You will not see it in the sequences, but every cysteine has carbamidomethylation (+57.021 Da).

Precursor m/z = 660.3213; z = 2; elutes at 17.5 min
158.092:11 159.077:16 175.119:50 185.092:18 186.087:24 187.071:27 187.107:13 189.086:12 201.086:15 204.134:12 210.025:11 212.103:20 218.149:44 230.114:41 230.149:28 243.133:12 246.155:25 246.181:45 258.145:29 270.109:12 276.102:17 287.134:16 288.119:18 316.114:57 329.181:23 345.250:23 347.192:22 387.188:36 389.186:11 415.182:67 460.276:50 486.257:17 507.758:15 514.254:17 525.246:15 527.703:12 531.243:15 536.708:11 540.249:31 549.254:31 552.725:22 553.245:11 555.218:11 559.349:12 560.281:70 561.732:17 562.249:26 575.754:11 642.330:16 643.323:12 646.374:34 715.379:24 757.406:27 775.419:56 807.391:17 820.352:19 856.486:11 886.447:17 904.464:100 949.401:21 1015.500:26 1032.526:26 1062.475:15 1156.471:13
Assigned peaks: 218.149 is y2 +AK, 347.192 is y3 +E, 460.276 is y4 +I, 559.349 is y5 +V, 646.374 is y6 +S, 775.419 is y7 +E, 904.464 is y8 +E, 1032.526 is y9 +Q, 187.071 is b2 +AD, 288.119 is b3 +T, 329.181 is y3-18, 757.406 is y7-18, 886.447 is y8-18, 1015.500 is y9-17, 507.758 is y9-18^2, 270.109 is b3-18, 159.077 is a2
Hits:
  ADTQEESVIEAK [99%]
Modifications: none | Molecular formula: C54H90N14O24 | Calculated monoisotopic mass: 1318.6252 Da | Precursor mass error: +2.1 ppm | Backbone bonds with an ion: 9 of 11 | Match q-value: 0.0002 | Protein: Thioredoxin reductase (LOC104218345, A0A1U7VL85) | Protein positions: 328-339 | Measured neutral mass: 1318.628 Da

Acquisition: Biological source: Nicotiana benthamiana. Sample details: material: leaf; treatment: biotin labelling; time: 30 min; extract: streptavidin enrichment of biotinylated proteins. The peptides result from digestion with trypsin. Setup: Q Exactive, HCD.